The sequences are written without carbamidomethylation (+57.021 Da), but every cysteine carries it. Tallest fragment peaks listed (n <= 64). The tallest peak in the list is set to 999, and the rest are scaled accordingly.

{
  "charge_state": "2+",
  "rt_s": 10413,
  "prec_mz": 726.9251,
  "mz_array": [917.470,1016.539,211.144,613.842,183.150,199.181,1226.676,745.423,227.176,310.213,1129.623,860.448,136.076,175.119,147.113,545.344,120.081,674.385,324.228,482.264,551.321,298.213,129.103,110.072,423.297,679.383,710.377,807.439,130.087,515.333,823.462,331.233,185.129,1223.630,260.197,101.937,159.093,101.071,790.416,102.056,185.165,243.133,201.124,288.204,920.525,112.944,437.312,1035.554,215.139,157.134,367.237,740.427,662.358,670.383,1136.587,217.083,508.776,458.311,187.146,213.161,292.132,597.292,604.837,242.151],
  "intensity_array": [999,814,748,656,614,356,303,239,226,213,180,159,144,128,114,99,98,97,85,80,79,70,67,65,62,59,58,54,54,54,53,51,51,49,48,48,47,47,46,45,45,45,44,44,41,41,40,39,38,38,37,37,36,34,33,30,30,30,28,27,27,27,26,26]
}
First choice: LLPLVGDAESAVLR 99%
Organism: Gallus gallus
Residues whose order the peaks leave open: A11-V12
Peak assignments:
- 102.056: Imm-E
- 175.119: y1
- 183.150: int LP-CO
- 185.165: int LV-CO
- 199.181: a2
- 211.144: int LP
- 213.161: int LV
- 217.083: int ES
- 227.176: b2
- 288.204: y2
- 310.213: int PLV
- 324.228: b3
- 367.237: int PLVG
- 423.297: int LPLV
- 437.312: b4
- 458.311: y4
- 482.264: int PLVGD
- 508.776: y10²⁺
- 545.344: y5
- 604.837: y12-H2O²⁺
- 613.842: y12²⁺
- 670.383: y13²⁺
- 674.385: y6
- 745.423: y7
- 860.448: y8
- 917.470: y9
- 1016.539: y10
- 1129.623: y11
- 1226.676: y12

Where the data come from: Sample details: organism: Gallus gallus; fraction: high-pH fraction 7. The digestion used trypsin. Instrument: Q Exactive (fragmentation by HCD).